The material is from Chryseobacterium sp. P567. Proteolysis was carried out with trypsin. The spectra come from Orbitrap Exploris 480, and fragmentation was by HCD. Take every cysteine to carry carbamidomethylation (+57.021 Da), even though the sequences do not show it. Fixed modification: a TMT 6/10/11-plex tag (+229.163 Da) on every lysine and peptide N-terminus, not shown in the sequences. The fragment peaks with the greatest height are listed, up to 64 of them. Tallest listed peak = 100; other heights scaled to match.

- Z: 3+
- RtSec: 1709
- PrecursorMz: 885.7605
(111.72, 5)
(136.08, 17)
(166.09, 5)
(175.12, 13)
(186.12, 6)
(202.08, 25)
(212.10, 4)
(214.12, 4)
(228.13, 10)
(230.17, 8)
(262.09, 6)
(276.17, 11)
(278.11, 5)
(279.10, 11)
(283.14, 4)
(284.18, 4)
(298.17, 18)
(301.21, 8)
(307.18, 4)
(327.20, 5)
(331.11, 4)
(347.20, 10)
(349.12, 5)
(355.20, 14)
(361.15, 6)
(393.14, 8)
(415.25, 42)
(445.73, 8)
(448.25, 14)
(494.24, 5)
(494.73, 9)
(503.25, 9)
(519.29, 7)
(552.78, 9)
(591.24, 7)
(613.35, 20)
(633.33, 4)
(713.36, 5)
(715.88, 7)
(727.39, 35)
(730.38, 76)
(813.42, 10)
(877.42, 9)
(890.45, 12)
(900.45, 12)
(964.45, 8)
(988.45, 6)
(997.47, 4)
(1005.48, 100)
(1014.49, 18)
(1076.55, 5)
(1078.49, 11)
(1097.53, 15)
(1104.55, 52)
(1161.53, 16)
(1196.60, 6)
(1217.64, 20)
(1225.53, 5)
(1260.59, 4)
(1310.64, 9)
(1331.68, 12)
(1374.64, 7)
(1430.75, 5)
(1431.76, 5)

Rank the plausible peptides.
ANPTNYDVINVM(+15.99)NSM(+15.99)PNATATR
How sure: secure, 99%

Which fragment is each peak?
imm. Y (136.08), y1 (175.12), internal-NV-CO (186.12), internal-NP (212.10), internal-NV (214.12), internal-IN (228.13), tag ion (230.17), internal-M(+15.99)N (262.09), y2 (276.17), internal-NY (278.11), internal-YD (279.10), internal-PNA (283.14), b1 (301.21), internal-VIN (327.20), internal-M(+15.99)NS-H2O (331.11), y3 (347.20), internal-M(+15.99)NS (349.12), internal-NVM(+15.99) (361.15), internal-NYD (393.14), b2 (415.25), y4 (448.25), y5 (519.29), internal-PTNYD (591.24), b4 (613.35), y6 (633.33), y7-NH3 (713.36), b5 (727.39), y7 (730.38), y8-CH4SO (813.42), y8 (877.42), b6 (890.45), y9-CH4SO (900.45), y9 (964.45), b7-NH3 (988.45), b7 (1005.48), y10-CH4SO (1014.49), a8 (1076.55), y10 (1078.49), b8 (1104.55), y11-CH4SO (1161.53), b9 (1217.64), y11 (1225.53), y12-CH4SO (1260.59), b10 (1331.68), y13-CH4SO (1374.64), b11 (1430.75), b11 iso1 (1431.76)

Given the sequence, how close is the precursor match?
The expected m/z is 885.7617, making the error -1.3 ppm.

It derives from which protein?
DUF4251 domain-containing protein (EU348_13425, A0A411DP49, Chryseobacterium indologenes), residues 47 to 68.

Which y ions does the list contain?
y1, y2, y3, y4, y5, y6, y7, y8, y9, y10 and y11.

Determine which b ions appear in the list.
b1, b2, b4, b5, b6, b7, b8, b9, b10 and b11.